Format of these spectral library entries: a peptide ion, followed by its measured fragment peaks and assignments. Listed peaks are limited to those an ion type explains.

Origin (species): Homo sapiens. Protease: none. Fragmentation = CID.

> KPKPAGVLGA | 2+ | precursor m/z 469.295
BEGIN PEAKS
171.114: 6 <int(LG)>;
209.129: 6 <b2-NH3+>;
226.156: 25 <b2+>;
260.161: 23 <y3+>;
354.250: 12 <b3+>;
387.754: 12 <b8-NH3++>;
396.261: 100 <b8++>;
405.250: 10 <y9++>;
416.259: 6 <b9-NH3++>;
424.772: 38 <b9++>;
460.293: 13 <parent-H2O++>;
460.784: 80 <parent-NH3++>;
584.345: 20 <y7+>;
678.429: 45 <b7+>;
712.443: 18 <y8+>;
791.519: 10 <b8+>;
809.492: 29 <y9+>
END PEAKS
Estimated confidence: 99%